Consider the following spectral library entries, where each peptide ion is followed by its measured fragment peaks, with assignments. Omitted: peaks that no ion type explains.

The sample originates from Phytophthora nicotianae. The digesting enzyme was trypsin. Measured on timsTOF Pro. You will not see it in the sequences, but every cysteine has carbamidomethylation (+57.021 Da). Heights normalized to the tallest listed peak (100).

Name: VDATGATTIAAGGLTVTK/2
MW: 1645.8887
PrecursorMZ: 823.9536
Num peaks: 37
286.142 2 b3
347.231 1 y3
369.174 2 b4-H2O
387.193 4 b4
426.197 3 b5-H2O
444.215 3 b5
448.280 2 y4
497.238 3 b6-H2O
515.247 9 b6
561.360 2 y5
598.290 10 b7-H2O
616.295 10 b7
618.380 5 y6
675.403 19 y7
699.331 16 b8-H2O
716.899 4 y16++
717.343 13 b8
746.443 24 y8
802.429 2 a9
812.416 16 b9-H2O
815.448 4 precursor-NH3++
817.479 57 y9
830.426 10 b9
883.451 6 b10-H2O
901.465 12 b10
930.564 24 y10
954.488 3 b11-H2O
972.501 8 b11
1031.611 26 y11
1132.659 26 y12
1203.695 10 y13
1260.722 12 y14
1343.748 3 y15-H2O
1361.763 13 y15
1381.741 1 b16-H2O
1414.790 3 y16-H2O
1646.896 100 precursor
Probability correct: 0.99

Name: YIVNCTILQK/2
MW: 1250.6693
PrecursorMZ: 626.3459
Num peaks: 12
249.161 7 a2
388.262 4 y3
479.755 3 y8-NH3++
501.340 3 y4
602.389 11 y5
745.406 2 y6-NH3
751.337 2 b6
762.424 16 y6
876.466 50 y7
958.518 3 y8-NH3
975.530 100 y8
1088.616 3 y9
Probability correct: 0.99